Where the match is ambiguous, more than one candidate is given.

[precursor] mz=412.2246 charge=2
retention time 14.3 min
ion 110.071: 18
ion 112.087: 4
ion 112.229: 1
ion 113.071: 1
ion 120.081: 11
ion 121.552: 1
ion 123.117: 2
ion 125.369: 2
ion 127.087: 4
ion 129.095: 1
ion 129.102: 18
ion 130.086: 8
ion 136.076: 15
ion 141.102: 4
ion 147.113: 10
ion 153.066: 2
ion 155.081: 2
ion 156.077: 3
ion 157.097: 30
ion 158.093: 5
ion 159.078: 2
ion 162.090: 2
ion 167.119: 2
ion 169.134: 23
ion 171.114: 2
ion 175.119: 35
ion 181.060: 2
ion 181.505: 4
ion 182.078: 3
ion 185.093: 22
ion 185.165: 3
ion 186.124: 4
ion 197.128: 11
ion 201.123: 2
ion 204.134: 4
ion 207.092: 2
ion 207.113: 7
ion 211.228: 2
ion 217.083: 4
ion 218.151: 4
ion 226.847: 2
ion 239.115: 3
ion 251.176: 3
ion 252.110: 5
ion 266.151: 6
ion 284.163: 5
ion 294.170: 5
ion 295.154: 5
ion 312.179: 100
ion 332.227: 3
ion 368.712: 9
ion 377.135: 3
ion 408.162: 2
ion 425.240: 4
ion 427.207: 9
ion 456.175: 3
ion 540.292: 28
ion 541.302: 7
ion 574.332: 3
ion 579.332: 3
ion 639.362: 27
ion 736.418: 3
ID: SPVIDHR, 99%
Elemental formula: C35H58N12O11; Monoisotopic mass: 822.4348 Da; Intensity explained: 67%; Bonds covered: 6 of 6; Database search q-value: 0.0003; Protein match: Eukaryotic translation initiation factor 4G1, isoform B (eIF4G1, A8DZ29); Residues the ladder does not order: none
Peak labels: 312.179 = y_2; 175.119 = y_1; 157.097 = a_2; 540.292 = y_4; 639.362 = y_5; 169.134 = internal PV-CO; 185.093 = b_2; 110.071 = imm H; 197.128 = internal PV; 427.207 = y_3; 368.712 = y_6²⁺; 266.151 = b_3-H2O; 158.093 = y_1-NH3; 295.154 = y_2-NH3; 284.163 = b_3; 294.170 = y_2-H2O; 425.240 = internal PVID; 112.087 = imm R-NH3; 736.418 = y_6

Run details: The sample was obtained from Drosophila melanogaster. Conditions of this sample: strain: Schneider 2 (S2) cells; material: cultured cells; medium: Sf-900II serum-free medium. The enzyme used for digestion was trypsin.